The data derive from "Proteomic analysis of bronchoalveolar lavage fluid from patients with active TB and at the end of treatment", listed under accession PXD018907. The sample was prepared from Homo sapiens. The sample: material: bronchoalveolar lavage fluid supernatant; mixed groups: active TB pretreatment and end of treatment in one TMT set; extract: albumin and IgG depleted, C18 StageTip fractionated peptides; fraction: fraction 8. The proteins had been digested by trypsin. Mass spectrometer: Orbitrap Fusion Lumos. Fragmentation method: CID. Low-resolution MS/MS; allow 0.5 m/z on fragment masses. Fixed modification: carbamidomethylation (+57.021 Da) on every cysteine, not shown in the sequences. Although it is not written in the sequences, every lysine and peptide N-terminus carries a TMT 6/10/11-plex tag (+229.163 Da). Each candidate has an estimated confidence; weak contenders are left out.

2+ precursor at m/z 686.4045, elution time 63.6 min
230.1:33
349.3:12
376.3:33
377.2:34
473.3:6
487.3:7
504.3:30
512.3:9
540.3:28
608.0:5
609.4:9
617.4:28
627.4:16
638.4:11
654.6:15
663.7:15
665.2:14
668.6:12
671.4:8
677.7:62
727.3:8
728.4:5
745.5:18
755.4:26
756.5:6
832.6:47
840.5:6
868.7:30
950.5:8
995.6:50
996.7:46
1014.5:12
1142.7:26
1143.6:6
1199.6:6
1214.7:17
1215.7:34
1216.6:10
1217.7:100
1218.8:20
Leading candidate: FYSQLQK (confidence 99%)
PTMs: only the fixed ones
Molecular formula: C59[13C]8H104N12[15N]2O16
Explained intensity: 48%
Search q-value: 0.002
From protein: Mucin-4 (MUC4, Q99102)
Peptide ends: one end was not made by the enzyme
Fragment ions:
230.1:33 [?]
349.3:12 [a(1)]
376.3:33 [y(1)]
377.2:34 [b(1)]
473.3:6 [?]
487.3:7 [y(2)-NH3]
504.3:30 [y(2)]
512.3:9 [a(2)]
540.3:28 [b(2)]
608.0:5 [?]
609.4:9 [b(3)-H2O]
617.4:28 [y(3)]
627.4:16 [b(3)]
638.4:11 [?]
654.6:15 [?]
663.7:15 [?]
665.2:14 [?]
668.6:12 [?]
671.4:8 [?]
677.7:62 [p-H2O++]
727.3:8 [?]
728.4:5 [?]
745.5:18 [y(4)]
755.4:26 [b(4)]
756.5:6 [b(4) isotope]
832.6:47 [y(5)]
840.5:6 [a(5)]
868.7:30 [?]
950.5:8 [?]
995.6:50 [y(6)]
996.7:46 [?]
1014.5:12 [?]
1142.7:26 [?]
1143.6:6 [?]
1199.6:6 [?]
1214.7:17 [?]
1215.7:34 [?]
1216.6:10 [?]
1217.7:100 [?]
1218.8:20 [?]